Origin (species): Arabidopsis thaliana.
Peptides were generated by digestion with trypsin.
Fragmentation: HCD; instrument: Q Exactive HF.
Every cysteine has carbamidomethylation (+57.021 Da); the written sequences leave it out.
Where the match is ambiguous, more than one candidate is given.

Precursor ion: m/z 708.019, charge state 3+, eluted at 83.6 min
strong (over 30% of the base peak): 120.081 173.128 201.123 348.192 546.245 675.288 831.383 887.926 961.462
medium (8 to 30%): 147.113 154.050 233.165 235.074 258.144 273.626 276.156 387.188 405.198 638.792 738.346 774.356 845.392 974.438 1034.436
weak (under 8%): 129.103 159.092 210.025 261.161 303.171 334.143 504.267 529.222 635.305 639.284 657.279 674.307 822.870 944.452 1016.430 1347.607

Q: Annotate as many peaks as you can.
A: 147.113 y1 +K, 276.156 y2 +E, 405.198 y3 +E, 504.267 y4 +V, 635.305 y5 +M, 738.346 y12^2+, 831.383 y13^2+ +W, 887.926 y14^2+ +I, 961.462 y15^2+ +F, 201.123 b2 +SL, 348.192 b3 +F, 129.103 y1-H2O, 258.144 y2-H2O, 387.188 y3-H2O, 822.870 y13-NH3^2+, 173.128 a2, 233.165 int LF-CO, 261.161 int LF, 120.081 immonium F, 159.092 immonium W

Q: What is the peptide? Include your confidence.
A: SLFIWRPQDNTEMVEEK (prob. 0.90)
Another precursor seems to contribute: SM[+15.9949]VWEHFTIEAVEPNCR (3+, m/z 707.66): 235.074 b2, 334.143 b3, 546.245 y4, 675.288 y5, 774.356 y6, 845.392 y7, 974.438 y8, 1034.436 b8, 1347.607 b11